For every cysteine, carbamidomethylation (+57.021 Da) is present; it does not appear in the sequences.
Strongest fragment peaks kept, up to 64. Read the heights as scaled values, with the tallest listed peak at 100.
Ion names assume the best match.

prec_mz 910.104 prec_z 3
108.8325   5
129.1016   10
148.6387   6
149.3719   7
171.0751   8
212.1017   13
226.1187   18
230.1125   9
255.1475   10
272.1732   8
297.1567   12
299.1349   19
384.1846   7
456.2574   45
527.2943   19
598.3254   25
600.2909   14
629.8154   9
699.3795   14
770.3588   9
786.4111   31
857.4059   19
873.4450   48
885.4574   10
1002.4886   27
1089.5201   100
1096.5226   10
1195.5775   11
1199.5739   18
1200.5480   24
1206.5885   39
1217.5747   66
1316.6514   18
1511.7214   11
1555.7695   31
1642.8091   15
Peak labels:
b(3)-H2O: 212.1017
int. PQ: 226.1187
b(3): 230.1125
y(2)-NH3: 255.1475
y(2): 272.1732
int. PQA: 297.1567
b(4)-H2O: 299.1349
y(4): 456.2574
y(5): 527.2943
y(6): 598.3254
y(12)-H2O++: 600.2909
y(7): 699.3795
y(8): 786.4111
y(9): 873.4450
y(10): 1002.4886
y(11): 1089.5201
y(12)-H2O: 1199.5739
y(12)-NH3: 1200.5480
y(24)++: 1206.5885
y(12): 1217.5747
y(13): 1316.6514
b(16): 1511.7214
y(16): 1555.7695
y(17): 1642.8091
Top hit: GATSPQASEEKSPAAVQSESSTAAPSPR
Chance of being right: 99%
Alternative assignments: none
Mods: none; Molecular formula: C111H182N34O46; Monoisotopic mass: 2727.2947 Da; Bond coverage: 15 of 27; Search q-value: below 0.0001; Protein match: GCN1, putative (TGME49_231480, S8GK91); Taxon: Toxoplasma gondii

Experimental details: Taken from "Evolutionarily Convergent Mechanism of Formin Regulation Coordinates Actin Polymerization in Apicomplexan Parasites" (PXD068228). Sampled organism(s): Toxoplasma gondii ME49. The sample: strain: ME49; extract: in-gel tryptic digest. Digestion: trypsin. Spectrometer: Orbitrap Eclipse.